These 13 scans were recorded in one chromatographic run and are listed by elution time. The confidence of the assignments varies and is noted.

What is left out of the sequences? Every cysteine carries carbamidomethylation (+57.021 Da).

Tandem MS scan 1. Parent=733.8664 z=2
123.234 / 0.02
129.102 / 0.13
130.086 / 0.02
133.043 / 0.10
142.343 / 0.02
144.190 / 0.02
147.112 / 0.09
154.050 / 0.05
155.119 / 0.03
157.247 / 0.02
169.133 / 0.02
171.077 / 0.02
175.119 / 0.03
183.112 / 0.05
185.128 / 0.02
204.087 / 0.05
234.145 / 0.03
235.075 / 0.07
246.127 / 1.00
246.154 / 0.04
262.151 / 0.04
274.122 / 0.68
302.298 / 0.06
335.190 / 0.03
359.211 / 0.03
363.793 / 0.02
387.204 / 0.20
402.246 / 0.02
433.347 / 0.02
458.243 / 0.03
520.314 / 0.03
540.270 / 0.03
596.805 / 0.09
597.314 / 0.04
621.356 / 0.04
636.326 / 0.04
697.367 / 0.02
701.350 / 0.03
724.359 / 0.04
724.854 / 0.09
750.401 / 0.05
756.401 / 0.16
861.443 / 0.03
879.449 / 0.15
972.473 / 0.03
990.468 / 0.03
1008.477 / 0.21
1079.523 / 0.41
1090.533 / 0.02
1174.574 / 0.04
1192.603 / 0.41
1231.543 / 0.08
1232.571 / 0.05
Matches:
* CIIAEEETGKTSK picked at isotope +1 (prob. 0.99)
Observed mass: 1465.718 Da (M+1 peak)
Interpreted peaks:
ion	m/z
a2	246.127
b2	274.122
y10	1079.523
y11	1192.603
y9	1008.477
b3	387.204
y8	879.449
y1-H2O	129.102
a1	133.043
precursor-NH3 2+	724.854
y11 2+	596.805
y1	147.112
b11	1232.571
y7	750.401
y6	621.356
y11-H2O	1174.574
precursor-H2O 2+	724.359
y3	335.190
y2	234.145
y9-H2O	990.468
b4	458.243
a3	359.211
y5	520.314
y10 2+	540.270
y8-H2O	861.443
internal-IA	185.128
y1-NH3	130.086

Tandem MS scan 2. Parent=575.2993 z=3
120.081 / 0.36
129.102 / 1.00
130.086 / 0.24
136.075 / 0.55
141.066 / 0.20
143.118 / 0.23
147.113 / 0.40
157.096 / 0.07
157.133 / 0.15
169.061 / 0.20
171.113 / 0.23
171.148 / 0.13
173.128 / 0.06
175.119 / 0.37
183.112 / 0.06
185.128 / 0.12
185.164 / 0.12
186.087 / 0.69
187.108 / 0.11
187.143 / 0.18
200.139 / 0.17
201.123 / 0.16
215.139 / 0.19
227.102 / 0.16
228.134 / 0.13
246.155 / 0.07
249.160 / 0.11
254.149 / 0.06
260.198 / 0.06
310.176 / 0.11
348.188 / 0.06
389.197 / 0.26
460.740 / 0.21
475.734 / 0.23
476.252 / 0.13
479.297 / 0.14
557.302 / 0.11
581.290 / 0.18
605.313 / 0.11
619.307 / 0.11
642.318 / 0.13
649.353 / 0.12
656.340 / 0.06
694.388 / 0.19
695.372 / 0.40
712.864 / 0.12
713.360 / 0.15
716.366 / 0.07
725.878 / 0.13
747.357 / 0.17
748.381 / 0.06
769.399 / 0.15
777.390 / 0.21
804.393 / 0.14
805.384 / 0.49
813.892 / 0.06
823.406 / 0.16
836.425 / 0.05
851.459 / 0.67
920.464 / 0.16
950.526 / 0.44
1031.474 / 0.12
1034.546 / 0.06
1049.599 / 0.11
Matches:
* ANLNNM[+15.9949]VVGVSEGFKK picked at isotope +1 (prob. 0.98)
Observed mass: 1722.876 Da (M+1 peak)
Interpreted peaks:
ion	m/z
y1-H2O	129.102
b2	186.087
y8	851.459
y9	950.526
y6	695.372
y1	147.113
imm F	120.081
y1-NH3	130.086
b2-NH3	169.061
y13 2+ 13C	713.360
y14 2+	769.399
y4	479.297
y13 2+	712.864
y10	1049.599
y6 2+	348.188

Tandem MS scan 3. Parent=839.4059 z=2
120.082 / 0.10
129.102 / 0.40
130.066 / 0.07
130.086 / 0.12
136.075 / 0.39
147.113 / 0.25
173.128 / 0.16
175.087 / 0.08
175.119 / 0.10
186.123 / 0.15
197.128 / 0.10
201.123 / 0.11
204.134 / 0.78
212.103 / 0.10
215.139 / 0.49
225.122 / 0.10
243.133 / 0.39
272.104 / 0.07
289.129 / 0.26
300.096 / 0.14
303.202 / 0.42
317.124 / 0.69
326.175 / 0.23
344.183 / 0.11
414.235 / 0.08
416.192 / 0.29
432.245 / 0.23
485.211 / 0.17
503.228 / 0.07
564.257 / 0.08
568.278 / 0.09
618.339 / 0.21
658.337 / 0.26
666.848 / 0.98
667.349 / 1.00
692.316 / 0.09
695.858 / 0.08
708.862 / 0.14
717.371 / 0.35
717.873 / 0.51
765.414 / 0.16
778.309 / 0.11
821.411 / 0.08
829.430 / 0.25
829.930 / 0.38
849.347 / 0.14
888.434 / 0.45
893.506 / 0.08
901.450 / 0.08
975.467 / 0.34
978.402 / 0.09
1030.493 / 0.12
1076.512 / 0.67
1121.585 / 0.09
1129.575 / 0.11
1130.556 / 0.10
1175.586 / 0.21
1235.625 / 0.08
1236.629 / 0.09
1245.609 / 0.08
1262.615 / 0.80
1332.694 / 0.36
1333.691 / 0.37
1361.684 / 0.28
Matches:
* NW[+15.9949]VSVTSPVQASACR (prob. 0.75)
Observed mass: 1676.797 Da
Interpreted peaks:
ion	m/z
y12	1262.615
b2	317.124
y10	1076.512
y8	888.434
y9	975.467
b3	416.192
y13	1361.684
a2	289.129
y11	1175.586
b4-H2O	485.211
b2-NH3	300.096
y1	175.119
y6	692.316
y5	564.257
b4	503.228

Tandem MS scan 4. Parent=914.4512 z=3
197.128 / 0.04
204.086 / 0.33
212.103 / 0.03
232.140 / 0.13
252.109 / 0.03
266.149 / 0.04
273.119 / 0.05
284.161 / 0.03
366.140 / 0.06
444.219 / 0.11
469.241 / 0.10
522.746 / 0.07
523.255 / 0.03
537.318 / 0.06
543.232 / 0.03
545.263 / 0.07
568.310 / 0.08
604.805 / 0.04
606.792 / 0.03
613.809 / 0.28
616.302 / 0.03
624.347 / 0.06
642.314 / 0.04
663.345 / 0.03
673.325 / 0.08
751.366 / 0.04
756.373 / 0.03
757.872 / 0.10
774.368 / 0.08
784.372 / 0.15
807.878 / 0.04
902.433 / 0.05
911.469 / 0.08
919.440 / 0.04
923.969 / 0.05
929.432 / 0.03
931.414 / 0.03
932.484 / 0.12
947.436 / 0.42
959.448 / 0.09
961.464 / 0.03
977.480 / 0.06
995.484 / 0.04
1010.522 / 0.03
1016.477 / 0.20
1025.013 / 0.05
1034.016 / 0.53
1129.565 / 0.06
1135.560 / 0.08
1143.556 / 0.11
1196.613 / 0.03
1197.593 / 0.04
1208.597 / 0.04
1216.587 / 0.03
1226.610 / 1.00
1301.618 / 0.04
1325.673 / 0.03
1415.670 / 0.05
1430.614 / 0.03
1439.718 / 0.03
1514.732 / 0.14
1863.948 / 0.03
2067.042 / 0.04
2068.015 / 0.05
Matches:
* GGHYQAGLYPVSANVPLGGQTGATPDGR picked at isotope +1 (prob. 0.99)
Observed mass: 2740.332 Da (M+1 peak)
Interpreted peaks:
ion	m/z
y13	1226.610
b9	947.436
y13 2+	613.809
y11	1016.477
b8	784.372
b15	1514.732
y2	232.140
y4	444.219
b11	1143.556
internal-PVSAN	469.241
b15 2+	757.872
y10	959.448
y7	673.325
internal-PVSANV	568.310
y8	774.368
b10 2+	522.746
y5	545.263
y12	1129.565
b14	1415.670
internal-SAN	273.119
y9	902.433
b21	2068.015
internal-PVS-H2O	266.149
y13-H2O	1208.597
b13	1301.618
y13-H2O 2+	604.805
a9	919.440
b25 2+	1197.593
internal-PV	197.128
b13-H2O 2+	642.314
y15	1439.718
b12-H2O 2+	606.792
internal-PVS	284.161
y14	1325.673
b5	543.232
b3	252.109
y8-H2O	756.373
y6	616.302
y14 2+	663.345
b9-H2O	929.432

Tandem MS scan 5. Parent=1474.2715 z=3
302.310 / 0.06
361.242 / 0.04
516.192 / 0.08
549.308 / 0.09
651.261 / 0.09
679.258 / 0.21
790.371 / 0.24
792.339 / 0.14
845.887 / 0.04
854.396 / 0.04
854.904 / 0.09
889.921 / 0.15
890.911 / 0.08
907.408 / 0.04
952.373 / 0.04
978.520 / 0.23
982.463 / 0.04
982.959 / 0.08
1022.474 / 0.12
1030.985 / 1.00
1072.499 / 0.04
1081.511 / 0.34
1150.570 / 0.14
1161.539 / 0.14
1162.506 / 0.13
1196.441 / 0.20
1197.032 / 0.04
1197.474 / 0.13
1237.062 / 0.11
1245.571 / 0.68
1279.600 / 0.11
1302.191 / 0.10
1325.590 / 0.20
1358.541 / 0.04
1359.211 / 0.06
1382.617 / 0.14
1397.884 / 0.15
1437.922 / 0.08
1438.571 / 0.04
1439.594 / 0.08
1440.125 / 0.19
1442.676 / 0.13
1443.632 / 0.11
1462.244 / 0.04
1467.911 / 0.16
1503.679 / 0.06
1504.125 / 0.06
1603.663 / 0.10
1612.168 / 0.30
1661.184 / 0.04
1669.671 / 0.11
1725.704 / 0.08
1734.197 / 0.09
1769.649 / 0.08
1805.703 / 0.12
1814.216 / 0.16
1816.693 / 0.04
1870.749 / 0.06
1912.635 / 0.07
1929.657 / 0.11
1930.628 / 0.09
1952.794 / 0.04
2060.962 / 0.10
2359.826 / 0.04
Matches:
* LDDGDYLCEDGCQNNCPACTPGQAQHYEGDRLCGMLTK picked at isotope +2 (prob. 0.99)
Protein's organism: Homo sapiens
Observed mass: 4419.793 Da (M+2 peak)
Interpreted peaks:
ion	m/z
y18 2+	1030.985
y22 2+	1245.571
y19 2+	1081.511
y28 2+	1612.168
y13 2+	790.371
y8	978.520
b6	679.258
b10	1196.441
y23 2+	1325.590
y31 2+	1814.216
precursor-NH3 3+	1467.911
y15 2+	889.921
y24 2+	1382.617
b7	792.339
y20 2+	1161.539
y10	1150.570
y12	1442.676
y31-NH3 2+	1805.703
y18-NH3 2+	1022.474
y11	1279.600
y29 2+	1669.671
y22-NH3 2+	1237.062
b16	1929.657
y28-NH3 2+	1603.663
y18	2060.962
y5	549.308
y14 2+ 13C	854.904
a6	651.261
y30 2+	1734.197
y30-NH3 2+	1725.704
y17 2+ 13C	982.959
b15	1769.649
b5	516.192
b16-NH3	1912.635
y32 2+	1870.749
y26 2+	1503.679
y3	361.242
y14 2+	854.396
y17 2+	982.463
y19-H2O 2+	1072.499
y21 2+	1197.032
y14-NH3 2+	845.887
b8	952.373
y29-NH3 2+	1661.184

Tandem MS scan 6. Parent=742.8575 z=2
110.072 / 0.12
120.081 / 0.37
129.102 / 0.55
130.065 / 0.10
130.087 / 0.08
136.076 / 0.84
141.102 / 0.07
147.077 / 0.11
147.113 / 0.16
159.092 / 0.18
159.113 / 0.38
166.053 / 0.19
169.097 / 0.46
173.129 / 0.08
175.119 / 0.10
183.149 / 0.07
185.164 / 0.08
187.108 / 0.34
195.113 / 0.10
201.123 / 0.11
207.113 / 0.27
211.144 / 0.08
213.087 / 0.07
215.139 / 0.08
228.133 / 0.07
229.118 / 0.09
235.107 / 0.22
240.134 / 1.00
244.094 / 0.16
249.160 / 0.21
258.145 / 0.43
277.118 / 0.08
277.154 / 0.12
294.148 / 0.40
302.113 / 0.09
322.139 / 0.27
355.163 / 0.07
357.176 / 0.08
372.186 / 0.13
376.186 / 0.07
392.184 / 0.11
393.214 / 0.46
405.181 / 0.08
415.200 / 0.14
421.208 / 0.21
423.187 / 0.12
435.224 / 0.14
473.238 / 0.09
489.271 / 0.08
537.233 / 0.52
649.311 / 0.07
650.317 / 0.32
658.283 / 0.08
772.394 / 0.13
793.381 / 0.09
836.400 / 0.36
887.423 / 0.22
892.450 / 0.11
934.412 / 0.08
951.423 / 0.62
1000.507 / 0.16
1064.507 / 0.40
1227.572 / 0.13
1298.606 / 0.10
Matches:
* VSAYIDWINEKM[+15.9949] (prob. 0.99)
Protein's organism: Homo sapiens
Observed mass: 1483.700 Da
Specificity: one end was not made by the enzyme
Interpreted peaks:
ion	m/z
b3-H2O	240.134
imm Y	136.076
y7	951.423
y4	537.233
a4	393.214
b2-H2O	169.097
b3	258.145
y8	1064.507
y2	294.148
a2	159.113
y6	836.400
b2	187.108
y5	650.317
internal-AY-CO	207.113
internal-SAY	322.139
internal-AY	235.107
y7-CH4SO	887.423
internal-YI-CO	249.160
b4	421.208
y1	166.053
imm W	159.092
y8-CH4SO	1000.507
internal-NE	244.094
internal-SAYI	435.224
internal-IDW	415.200
y9	1227.572
y6-CH4SO	772.394
internal-NEK	372.186
internal-YI	277.154
y3	423.187
internal-YID	392.184
internal-ID-CO	201.123
y10	1298.606
internal-DW	302.113
y4-CH4SO	473.238
internal-ID	229.118
y3-H2O	405.181
internal-INE	357.176
y2-NH3	277.118
internal-IN	228.133

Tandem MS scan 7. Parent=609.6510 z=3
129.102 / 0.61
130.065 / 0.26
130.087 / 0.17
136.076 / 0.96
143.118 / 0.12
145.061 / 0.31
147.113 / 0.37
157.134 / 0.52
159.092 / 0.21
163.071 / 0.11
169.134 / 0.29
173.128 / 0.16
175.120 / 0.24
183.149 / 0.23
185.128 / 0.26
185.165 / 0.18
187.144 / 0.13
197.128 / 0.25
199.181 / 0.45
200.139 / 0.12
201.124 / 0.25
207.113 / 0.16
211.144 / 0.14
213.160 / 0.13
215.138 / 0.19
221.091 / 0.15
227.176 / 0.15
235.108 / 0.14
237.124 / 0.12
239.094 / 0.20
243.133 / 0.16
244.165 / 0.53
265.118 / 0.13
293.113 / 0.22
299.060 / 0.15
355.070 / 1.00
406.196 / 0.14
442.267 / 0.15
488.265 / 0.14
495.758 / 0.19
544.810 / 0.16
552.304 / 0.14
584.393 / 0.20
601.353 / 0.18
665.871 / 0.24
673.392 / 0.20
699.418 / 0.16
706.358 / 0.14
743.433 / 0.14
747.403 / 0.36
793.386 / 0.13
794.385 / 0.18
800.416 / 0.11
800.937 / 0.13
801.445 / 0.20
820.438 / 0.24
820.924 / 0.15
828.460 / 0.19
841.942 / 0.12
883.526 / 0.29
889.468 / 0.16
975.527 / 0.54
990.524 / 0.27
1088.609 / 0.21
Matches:
* GSSTYELIFEDARIPK picked at isotope +1 (prob. 0.99)
Observed mass: 1825.931 Da (M+1 peak)
Interpreted peaks:
ion	m/z
imm Y	136.076
y1-H2O	129.102
y8	975.527
y2	244.165
y1	147.113
y12 2+	747.403
b2	145.061
y11 2+	665.871
y9	1088.609
y5	584.393
y7	828.460
y10 2+	601.353
y1-NH3	130.087
y6	699.418
y9 2+	544.810
internal-YEL	406.196
y8 2+	488.265

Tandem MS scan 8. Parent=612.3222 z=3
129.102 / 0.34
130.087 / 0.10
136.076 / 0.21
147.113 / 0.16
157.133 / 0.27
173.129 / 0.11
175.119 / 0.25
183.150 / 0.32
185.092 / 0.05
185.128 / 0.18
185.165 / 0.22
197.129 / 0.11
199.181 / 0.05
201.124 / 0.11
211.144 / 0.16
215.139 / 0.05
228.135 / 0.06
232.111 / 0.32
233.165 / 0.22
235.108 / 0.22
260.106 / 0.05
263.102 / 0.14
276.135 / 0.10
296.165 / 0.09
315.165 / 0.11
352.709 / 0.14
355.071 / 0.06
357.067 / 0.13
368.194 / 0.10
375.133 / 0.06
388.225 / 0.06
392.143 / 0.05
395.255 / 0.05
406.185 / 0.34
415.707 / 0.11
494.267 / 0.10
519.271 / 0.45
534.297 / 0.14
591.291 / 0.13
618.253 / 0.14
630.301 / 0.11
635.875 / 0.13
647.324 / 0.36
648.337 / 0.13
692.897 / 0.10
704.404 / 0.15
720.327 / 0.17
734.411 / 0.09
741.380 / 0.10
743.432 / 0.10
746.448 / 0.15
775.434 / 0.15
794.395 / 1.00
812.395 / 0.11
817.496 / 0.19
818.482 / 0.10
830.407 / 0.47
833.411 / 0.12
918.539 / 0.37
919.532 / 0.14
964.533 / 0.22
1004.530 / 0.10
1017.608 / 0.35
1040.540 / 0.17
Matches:
* VLKDAGMDPIFQLACR picked at isotope +1 (prob. 0.90)
Observed mass: 1833.945 Da (M+1 peak)
Interpreted peaks:
ion	m/z
y6	794.395
b8	830.407
y4	519.271
y5	647.324
y3	406.185
y1	175.119
a2	185.165
b10	1040.540
b8 2+	415.707
b8-H2O	812.395
internal-KDA	315.165
y5-NH3	630.301
y8	1004.530
internal-DAGM	375.133
internal-AGM	260.106

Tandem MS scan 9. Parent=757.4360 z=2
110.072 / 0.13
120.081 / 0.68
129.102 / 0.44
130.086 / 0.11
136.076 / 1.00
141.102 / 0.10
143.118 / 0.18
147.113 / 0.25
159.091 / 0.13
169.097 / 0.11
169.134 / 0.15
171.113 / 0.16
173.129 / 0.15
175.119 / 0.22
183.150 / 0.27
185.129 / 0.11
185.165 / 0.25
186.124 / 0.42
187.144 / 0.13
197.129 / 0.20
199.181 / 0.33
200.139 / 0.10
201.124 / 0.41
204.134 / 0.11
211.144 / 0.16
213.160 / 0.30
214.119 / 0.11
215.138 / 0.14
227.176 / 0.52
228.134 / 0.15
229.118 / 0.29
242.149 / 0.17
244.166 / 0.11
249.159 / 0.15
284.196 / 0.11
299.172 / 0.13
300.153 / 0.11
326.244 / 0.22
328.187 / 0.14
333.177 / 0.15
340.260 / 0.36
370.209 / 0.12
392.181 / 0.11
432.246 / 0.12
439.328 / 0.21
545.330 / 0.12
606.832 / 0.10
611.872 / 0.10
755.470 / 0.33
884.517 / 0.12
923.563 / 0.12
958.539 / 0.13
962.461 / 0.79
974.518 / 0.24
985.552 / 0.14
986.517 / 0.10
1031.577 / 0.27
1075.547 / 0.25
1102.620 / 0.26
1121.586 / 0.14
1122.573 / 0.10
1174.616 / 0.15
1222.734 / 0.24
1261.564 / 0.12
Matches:
* LGIQAFEPILVEGK (prob. 0.90)
Observed mass: 1512.857 Da
Interpreted peaks:
ion	m/z
imm F	120.081
y1-H2O	129.102
y2-H2O	186.124
y7	755.470
y9	1031.577
y10	1102.620
y1	147.113
internal-ILV	326.244
a2	143.118
b2	171.113
y3	333.177
internal-GIQ	299.172
y4	432.246
y8	884.517
internal-GIQA	370.209
y5	545.330
y1-NH3	130.086
b3	284.196
y2	204.134
y11-H2O 2+	606.832

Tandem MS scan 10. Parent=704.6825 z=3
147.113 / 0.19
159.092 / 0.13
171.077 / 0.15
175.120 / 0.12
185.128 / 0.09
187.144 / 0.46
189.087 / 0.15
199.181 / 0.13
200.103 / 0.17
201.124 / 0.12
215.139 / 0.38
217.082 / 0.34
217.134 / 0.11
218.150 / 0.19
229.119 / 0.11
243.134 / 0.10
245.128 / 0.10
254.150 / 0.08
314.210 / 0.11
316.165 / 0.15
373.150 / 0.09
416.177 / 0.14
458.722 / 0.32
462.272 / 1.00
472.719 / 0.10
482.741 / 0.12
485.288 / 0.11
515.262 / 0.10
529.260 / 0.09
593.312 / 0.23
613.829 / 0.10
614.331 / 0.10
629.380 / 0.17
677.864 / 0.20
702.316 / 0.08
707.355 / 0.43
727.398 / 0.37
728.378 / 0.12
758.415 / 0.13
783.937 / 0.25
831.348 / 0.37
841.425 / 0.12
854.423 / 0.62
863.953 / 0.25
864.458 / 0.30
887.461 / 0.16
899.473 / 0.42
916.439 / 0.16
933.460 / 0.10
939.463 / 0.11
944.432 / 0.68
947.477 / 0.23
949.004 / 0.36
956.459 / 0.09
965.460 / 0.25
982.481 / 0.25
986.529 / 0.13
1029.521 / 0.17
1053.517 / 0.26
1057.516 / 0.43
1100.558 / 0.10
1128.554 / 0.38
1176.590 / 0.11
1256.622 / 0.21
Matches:
* TDEEARELLAQFNMPFAK picked at isotope +2 (prob. 0.99)
Observed mass: 2111.026 Da (M+2 peak)
Interpreted peaks:
ion	m/z
y4	462.272
b8	944.432
y7	854.423
y6	707.355
b9	1057.516
b10	1128.554
internal-EL-CO	215.139
b7	831.348
b2	217.082
y9	1053.517
y8-NH3	965.460
y8	982.481
y5	593.312
y16 2+	947.477
b11	1256.622
y2	218.150
y1	147.113
internal-AQ	200.103
a9	1029.521
a8	916.439
a2	189.087
internal-PFA	316.165
b7 2+	416.177
y2-NH3	201.124
internal-PF-CO	217.134
a10	1100.558
internal-EL	243.134
internal-PF	245.128
b8 2+	472.719
internal-LA	185.128
b9 2+	529.260

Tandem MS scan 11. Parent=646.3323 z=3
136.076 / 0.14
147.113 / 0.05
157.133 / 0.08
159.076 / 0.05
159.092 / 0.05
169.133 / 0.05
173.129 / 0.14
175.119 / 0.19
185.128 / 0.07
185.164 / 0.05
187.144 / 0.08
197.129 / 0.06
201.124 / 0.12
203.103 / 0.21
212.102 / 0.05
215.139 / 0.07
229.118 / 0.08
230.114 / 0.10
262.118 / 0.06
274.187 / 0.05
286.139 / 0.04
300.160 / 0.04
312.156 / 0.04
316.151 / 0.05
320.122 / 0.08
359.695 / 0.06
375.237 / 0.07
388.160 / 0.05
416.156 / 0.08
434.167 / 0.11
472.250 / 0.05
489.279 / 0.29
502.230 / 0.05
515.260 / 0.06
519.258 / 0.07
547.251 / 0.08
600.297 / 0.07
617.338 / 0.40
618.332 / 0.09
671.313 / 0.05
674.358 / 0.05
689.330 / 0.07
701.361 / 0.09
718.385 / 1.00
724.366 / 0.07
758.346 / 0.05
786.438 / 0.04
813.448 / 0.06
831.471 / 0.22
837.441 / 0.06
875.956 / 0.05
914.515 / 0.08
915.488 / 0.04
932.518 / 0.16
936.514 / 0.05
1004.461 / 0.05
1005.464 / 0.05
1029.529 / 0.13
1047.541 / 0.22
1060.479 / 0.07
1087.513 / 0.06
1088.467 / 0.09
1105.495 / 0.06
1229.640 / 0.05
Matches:
* GGFGDIAASLDTLTQNTVR picked at isotope +1 (prob. 0.99)
Observed mass: 1935.975 Da (M+1 peak)
Interpreted peaks:
ion	m/z
y6	718.385
y5	617.338
y4	489.279
y7	831.471
y9	1047.541
y1	175.119
y8	932.518
internal-SL-CO	173.129
y9-H2O	1029.529
internal-SL	201.124
b5	434.167
internal-TQ	230.114
y6-NH3	701.361
internal-TL-CO	187.144
internal-DI	229.118
b5-H2O	416.156
internal-FGD	320.122
b6	547.251
y8-H2O	914.515
internal-IA-CO	157.133
a6	519.258
y3	375.237
internal-IA	185.128
b8	689.330
internal-TL	215.139
b12-H2O	1087.513
y6 2+	359.695
internal-TL-H2O	197.129
b3	262.118
y7-H2O	813.448
internal-SLD	316.151
internal-TQ-H2O	212.102
y2	274.187
internal-AS	159.076
b9-H2O	758.346
y4-NH3	472.250
b11 13C	1005.464
b11	1004.461
b8-H2O	671.313
y11-H2O	1229.640
y8-NH3	915.488
internal-GDI	286.139

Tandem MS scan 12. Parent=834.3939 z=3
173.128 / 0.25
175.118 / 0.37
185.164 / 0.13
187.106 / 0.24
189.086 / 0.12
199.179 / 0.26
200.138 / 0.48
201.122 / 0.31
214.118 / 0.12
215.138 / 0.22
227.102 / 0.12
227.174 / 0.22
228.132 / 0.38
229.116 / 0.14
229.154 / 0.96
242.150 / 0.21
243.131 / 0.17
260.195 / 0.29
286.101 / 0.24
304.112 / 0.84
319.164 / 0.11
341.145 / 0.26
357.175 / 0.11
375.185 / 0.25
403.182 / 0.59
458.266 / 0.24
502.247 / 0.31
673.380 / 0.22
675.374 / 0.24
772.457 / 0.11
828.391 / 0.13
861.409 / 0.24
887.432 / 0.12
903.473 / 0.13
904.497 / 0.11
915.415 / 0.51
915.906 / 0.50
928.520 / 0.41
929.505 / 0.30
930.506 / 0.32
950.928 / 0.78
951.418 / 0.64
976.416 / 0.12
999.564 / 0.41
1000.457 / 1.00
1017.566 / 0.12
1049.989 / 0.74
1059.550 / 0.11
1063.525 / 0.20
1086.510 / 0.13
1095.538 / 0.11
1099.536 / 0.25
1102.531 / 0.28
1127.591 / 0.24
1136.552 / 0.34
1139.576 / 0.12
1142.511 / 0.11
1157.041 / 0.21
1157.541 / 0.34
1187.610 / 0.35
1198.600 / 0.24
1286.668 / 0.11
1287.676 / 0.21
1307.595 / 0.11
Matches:
* TSDVVVAGEFDQGSDEENIQVLK and a sodium ion in place of a proton (+21.982 Da), position not fixed by the fragments (prob. 0.40)
Observed mass: 2500.160 Da
Interpreted peaks:
ion	m/z
y18 2+	1000.457
b3	304.112
y17 2+	950.928
y19 2+	1049.989
b4	403.182
y16 2+	915.415
internal-VAG	228.132
y21 2+ 13C	1157.541
b5	502.247
y2	260.195
y20 2+	1099.536
a4	375.185
b3-H2O	286.101
y21 2+	1157.041
precursor-H2O 3+	828.391
b2	189.086
internal-ENI	357.175

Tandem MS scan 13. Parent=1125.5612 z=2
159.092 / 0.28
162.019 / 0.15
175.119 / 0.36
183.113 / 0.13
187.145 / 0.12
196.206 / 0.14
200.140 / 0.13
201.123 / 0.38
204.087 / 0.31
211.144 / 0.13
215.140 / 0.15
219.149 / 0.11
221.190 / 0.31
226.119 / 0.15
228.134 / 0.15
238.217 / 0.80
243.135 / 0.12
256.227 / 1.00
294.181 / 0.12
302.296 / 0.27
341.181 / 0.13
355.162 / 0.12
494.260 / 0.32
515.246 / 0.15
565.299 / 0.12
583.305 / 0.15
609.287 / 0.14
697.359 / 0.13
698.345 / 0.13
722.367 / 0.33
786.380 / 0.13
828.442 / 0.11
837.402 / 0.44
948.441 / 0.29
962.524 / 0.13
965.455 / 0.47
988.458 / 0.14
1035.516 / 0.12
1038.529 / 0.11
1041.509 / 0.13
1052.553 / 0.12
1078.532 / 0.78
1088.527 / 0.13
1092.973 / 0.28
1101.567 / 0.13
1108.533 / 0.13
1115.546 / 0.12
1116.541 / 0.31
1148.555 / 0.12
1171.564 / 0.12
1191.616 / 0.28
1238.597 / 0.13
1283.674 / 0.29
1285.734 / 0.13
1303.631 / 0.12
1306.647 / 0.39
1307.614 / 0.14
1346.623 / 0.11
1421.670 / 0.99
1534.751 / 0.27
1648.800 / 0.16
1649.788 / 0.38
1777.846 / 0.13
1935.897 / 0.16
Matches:
* LSIGTENIDDIIQDLDEAFK picked at isotope +1 (prob. 0.99)
Observed mass: 2249.108 Da (M+1 peak)
Interpreted peaks:
ion	m/z
y12	1421.670
y9	1078.532
y8	965.455
y7	837.402
y11	1306.647
b2	201.123
y6	722.367
y4	494.260
precursor-NH3 2+	1116.541
y8-NH3	948.441
y10	1191.616
y13	1534.751
y17	1935.897
y14	1648.800
b6-H2O	583.305
internal-NI	228.134
y5	609.287
internal-NI-CO	200.140
y15	1777.846
b7-H2O	697.359
b7-NH3	698.345
b2-H2O	183.113
y2	294.181
b11	1171.564
b8	828.442

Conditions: The digesting enzyme was trypsin.